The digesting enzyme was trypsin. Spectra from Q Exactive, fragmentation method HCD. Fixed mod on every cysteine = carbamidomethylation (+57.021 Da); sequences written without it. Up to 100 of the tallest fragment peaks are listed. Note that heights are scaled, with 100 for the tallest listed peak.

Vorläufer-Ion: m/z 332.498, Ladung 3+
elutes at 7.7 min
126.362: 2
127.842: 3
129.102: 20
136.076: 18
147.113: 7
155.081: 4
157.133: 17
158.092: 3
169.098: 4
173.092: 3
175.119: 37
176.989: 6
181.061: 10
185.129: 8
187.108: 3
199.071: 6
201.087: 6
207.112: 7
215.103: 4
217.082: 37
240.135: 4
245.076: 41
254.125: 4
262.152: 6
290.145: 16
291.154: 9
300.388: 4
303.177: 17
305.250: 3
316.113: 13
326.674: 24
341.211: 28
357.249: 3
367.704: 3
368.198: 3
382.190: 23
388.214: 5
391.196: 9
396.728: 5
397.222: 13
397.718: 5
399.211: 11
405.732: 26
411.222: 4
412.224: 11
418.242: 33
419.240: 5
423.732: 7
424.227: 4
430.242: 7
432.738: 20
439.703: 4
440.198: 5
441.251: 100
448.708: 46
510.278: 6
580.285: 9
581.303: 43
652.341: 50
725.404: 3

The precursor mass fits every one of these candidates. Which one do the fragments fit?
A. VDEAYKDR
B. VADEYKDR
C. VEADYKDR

Select A (VDEAYKDR). The counts of b and y ions that match are 10 for A, 6 for B and 6 for C.

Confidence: firm, 99%
Labelled peaks: 175.119 y1+ | 290.145 y2+ | 418.242 y3+ | 581.303 y4+ | 291.154 y4++ | 652.341 y5+ | 326.674 y5++ | 391.196 y6++ | 448.708 y7++ | 215.103 b2+ | 158.092 y1-NH3+ | 382.190 y6-H2O++ | 439.703 y7-H2O++ | 440.198 y7-NH3++ | 187.108 a2+ | 316.113 int(DEA) | 136.076 immonium Y